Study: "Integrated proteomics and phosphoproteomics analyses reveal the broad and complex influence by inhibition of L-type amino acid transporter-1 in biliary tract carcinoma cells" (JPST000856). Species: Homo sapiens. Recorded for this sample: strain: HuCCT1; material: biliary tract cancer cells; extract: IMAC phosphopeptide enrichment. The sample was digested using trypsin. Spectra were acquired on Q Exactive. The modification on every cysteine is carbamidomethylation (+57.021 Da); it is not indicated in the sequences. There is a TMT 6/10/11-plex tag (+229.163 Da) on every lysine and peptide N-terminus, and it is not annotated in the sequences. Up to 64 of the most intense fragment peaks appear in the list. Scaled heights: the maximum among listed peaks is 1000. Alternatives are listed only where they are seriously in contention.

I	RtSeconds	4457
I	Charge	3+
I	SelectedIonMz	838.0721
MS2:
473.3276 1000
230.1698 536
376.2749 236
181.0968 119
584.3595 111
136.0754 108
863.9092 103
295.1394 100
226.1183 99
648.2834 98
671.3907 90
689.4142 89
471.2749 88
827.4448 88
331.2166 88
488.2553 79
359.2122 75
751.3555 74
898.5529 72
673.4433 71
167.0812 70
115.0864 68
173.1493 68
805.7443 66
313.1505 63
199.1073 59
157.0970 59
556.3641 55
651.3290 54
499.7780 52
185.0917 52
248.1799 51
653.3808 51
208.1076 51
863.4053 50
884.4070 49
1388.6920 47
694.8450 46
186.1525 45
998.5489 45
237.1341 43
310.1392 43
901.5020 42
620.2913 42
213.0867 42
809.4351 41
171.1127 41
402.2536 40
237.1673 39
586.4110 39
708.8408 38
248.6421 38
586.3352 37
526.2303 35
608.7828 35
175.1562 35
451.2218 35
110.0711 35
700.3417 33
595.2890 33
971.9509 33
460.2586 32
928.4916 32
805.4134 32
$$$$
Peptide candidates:
1) EECPRPMSISPPDFS(ph)PK (very strong, 99%)
Modifications: phosphorylation on S15
Chemical formula: C101[13C]8H173N24[15N]2O35PS2
Mass error: -0.0 ppm
Cleavages seen: 9 of 16
Protein match: Microtubule-associated protein 1B (MAP1B, P46821)
Ion assignments: 376.2749: y1, 473.3276: y2, 237.1673: y2²⁺, 359.2122: b1, 488.2553: b2, 648.2834: b3, 451.2218: b5²⁺, 608.7828: b8²⁺, 708.8408: b10²⁺, 863.4053: b13²⁺, 689.4142: y4-H3PO4, 901.5020: y6-H3PO4, 998.5489: y7-H3PO4, 499.7780: y7-H3PO4²⁺, 884.4070: b5-NH3, 331.2166: a1, 460.2586: a2, 620.2913: a3, 805.4134: precursor-H3PO4³⁺, 157.0970: int(SP-CO), 167.0812: int(SP-H2O), 185.0917: int(SP), 213.0867: int(PD), 310.1392: int(PPD), 230.1698: cleaved tag, 805.7443: precursor-H3PO4³⁺ M+1, 863.9092: b13²⁺ M+1